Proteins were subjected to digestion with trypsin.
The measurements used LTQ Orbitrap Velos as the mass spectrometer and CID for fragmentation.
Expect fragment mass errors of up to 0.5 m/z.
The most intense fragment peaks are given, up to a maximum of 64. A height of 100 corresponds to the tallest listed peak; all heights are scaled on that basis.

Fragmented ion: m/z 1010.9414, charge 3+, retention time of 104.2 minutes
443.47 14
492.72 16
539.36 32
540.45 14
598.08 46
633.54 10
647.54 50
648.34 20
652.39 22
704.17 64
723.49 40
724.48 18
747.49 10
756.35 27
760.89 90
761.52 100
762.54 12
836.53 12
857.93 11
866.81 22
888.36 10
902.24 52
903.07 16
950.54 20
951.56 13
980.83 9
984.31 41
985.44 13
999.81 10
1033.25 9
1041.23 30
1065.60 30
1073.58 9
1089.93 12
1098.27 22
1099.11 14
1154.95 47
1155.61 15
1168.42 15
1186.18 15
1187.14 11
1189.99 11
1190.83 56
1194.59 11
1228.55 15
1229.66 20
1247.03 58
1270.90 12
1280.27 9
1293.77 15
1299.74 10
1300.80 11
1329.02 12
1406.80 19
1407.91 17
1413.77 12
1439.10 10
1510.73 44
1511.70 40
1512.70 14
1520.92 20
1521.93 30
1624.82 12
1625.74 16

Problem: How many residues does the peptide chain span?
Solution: Peptide length = 21 residues.

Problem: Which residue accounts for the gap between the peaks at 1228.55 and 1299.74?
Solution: Gap 71.19: alanine (A), residue mass 71.04.

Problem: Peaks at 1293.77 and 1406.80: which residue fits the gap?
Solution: A gap of 113.03 fits leucine or isoleucine (L/I), residue mass 113.08.

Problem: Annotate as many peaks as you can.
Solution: 539.36 -> y2 | 652.39 -> y3 | 723.49 -> y4 | 836.53 -> y5 | 950.54 -> y6 | 1065.60 -> y7 | 1228.55 -> y8 | 1299.74 -> y9 | 1413.77 -> y10 | 1510.73 -> y11 | 756.35 -> y11^2 | 1624.82 -> y12 | 1073.58 -> y17^2 | 443.47 -> b4^2 | 492.72 -> b5^2 | 598.08 -> b7^2 | 1293.77 -> b8 | 647.54 -> b8^2 | 1406.80 -> b9 | 704.17 -> b9^2 | 1520.92 -> b10 | 760.89 -> b10^2 | 866.81 -> b12^2 | 902.24 -> b13^2 | 1041.23 -> b15^2 | 1098.27 -> b16^2 | 1154.95 -> b17^2 | 1247.03 -> b19^2 | 540.45 -> y2 iso1 | 724.48 -> y4 iso1 | 951.56 -> y6 iso1 | 1407.91 -> b9 iso1 | 1511.70 -> y11 iso1

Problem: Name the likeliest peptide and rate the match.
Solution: (tmt)-NAIK(tmt)VPIVINPNAYDNLAIYK(tmt) (0.99)

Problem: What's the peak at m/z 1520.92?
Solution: It is b10 at m/z 1520.92: the first 10 residues (NAIKVPIVIN), charge 1+.